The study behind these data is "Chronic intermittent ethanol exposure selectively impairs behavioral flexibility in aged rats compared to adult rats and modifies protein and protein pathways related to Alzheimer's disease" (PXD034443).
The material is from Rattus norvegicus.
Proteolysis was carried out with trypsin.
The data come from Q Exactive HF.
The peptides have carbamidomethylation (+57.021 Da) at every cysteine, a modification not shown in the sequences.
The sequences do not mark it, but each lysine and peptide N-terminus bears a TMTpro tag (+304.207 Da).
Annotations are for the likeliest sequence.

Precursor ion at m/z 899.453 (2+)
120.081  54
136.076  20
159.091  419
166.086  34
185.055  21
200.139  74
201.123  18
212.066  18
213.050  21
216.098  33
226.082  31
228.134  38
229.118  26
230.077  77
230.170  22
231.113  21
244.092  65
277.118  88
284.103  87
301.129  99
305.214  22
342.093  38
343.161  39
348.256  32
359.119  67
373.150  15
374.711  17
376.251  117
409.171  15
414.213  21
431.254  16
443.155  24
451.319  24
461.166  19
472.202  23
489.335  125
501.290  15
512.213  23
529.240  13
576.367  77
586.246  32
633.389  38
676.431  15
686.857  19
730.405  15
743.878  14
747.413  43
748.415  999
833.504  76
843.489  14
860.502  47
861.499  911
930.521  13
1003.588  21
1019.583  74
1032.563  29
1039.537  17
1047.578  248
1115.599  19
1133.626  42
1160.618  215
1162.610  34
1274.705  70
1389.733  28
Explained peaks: 748.415 = b5 | 861.499 = b6 | 159.091 = imm. W | 1047.578 = b7 | 489.335 = b2 | 376.251 = b1 | 301.129 = int(WN) | 277.118 = y2-H2O | 230.077 = int(DN) | 576.367 = b3 | 833.504 = a6 | 200.139 = int(NI-CO) | 1019.583 = a7 | 1274.705 = b9 | 359.119 = int(DNE) | 244.092 = int(NE) | 120.081 = imm. F | 343.161 = int(NID) | 228.134 = int(NI) | 633.389 = b4 | 166.086 = y1 | 216.098 = int(NE-CO) | 348.256 = a1 | 226.082 = int(NE-H2O) | 1389.733 = b10 | 229.118 = int(DI) | 472.202 = int(IDNE) | 305.214 = whole tag | 414.213 = int(IWN) | 201.123 = int(LS) | 730.405 = b5-H2O | 409.171 = y3 | 843.489 = b6-H2O | 529.240 = int(DIWN)
Call: ALSGDIWNIDNEF
How sure: almost certain
Modifications: only the fixed ones
Chemical formula: C75[13C]7H121N17[15N]2O26
Share of listed intensity explained: 81%
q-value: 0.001
Source protein: Transferrin receptor protein 1 (Tfrc, Q99376)
Residues: 749-761
Organism: Rattus norvegicus
Specificity: one end was not made by the enzyme